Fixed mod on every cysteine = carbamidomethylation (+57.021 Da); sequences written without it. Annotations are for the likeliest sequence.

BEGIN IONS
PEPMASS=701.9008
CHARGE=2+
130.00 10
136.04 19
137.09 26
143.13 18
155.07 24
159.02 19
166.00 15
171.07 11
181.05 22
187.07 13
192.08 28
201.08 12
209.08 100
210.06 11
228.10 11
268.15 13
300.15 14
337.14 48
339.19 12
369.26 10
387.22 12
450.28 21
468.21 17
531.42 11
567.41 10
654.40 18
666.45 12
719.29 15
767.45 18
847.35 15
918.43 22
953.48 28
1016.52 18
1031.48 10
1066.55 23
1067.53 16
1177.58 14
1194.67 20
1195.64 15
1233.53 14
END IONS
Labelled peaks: 155.07 [y1], 268.15 [y2], 339.19 [y3], 468.21 [y4], 567.41 [y5], 654.40 [y6], 767.45 [y7], 953.48 [y8], 1066.55 [y9], 1194.67 [y10], 666.45 [y11²⁺], 209.08 [b2], 337.14 [b3], 137.09 [y1-H2O], 192.08 [b2-NH3], 918.43 [b8-NH3], 181.05 [a2], 450.28 [b4 or y4-H2O], 159.02 [Imm-W], 1067.53 [y9+i], 1195.64 [y10+i]
Match: AHQLWLSVEALK[Label:13C(6)15N(2)], high, 99%
Mods: a heavy SILAC label on K12
Calculated mass: 1401.7860 Da
Precursor error: +0.8 ppm
Backbone bonds with an ion: 11 of 11
From protein: MICOS complex subunit MIC60 (IMMT, Q16891)
Measured neutral mass: 1401.787 Da
Order not fixed by the main ion series: none

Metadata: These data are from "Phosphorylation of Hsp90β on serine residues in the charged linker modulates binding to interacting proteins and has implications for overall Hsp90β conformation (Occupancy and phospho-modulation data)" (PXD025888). Taxon: Homo sapiens. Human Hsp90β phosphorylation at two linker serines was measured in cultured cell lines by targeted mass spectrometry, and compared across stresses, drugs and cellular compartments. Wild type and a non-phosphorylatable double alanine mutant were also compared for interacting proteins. Which instrument? Orbitrap Fusion. Fragment masses are of low resolution, good to about 0.5 m/z.